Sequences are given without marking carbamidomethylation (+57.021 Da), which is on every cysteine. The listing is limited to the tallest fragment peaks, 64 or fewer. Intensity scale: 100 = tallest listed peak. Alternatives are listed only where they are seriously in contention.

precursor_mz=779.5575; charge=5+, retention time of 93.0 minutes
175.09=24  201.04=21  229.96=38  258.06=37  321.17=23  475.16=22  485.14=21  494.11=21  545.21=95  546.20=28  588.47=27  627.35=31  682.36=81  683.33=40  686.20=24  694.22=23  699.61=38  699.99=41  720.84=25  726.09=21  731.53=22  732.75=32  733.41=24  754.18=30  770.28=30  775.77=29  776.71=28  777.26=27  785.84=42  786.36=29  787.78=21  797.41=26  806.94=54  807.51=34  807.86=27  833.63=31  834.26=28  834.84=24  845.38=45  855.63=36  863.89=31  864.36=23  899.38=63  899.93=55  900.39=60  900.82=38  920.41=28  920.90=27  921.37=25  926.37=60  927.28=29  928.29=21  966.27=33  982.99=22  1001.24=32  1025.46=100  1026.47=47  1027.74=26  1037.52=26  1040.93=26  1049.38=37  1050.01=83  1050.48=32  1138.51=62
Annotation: 175.09 [y1 +R], 545.21 [y4 +PLC], 682.36 [y5 +H], 797.41 [y6 +D], 926.37 [y7 +E], 1025.46 [y8 +V], 1138.51 [y9 +L], 806.94 [y14++], 863.89 [y15++ +N], 920.41 [y16++ +L], 1049.38 [y18++ +PC], 699.99 [y18+++], 770.28 [b7], 966.27 [b9 +PV], 1037.52 [b10 +A], 785.84 [b15++], 899.38 [b17++ +IN], 546.20 [y4 13C], 683.33 [y5 13C], 927.28 [y7 13C], 1026.47 [y8 13C]
Proposed sequence: GSEAHCKPVASQACSINPCLNGGSCLLVEDHPLCR [fairly high, 90%]
Modified residues: only the fixed ones
Elemental formula: C158H257N51O54S5
Theoretical neutral mass: 3892.7536 Da
Precursor mass error: -0.6 ppm
Matched intensity: 43%
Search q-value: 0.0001
From protein: Coagulation factor XII (F12, Q80YC5)
Position in protein: 165-199

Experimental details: The sample analysed here came from Mus musculus. The digestion used trypsin. MS2 resolution: low (0.5 m/z tolerance).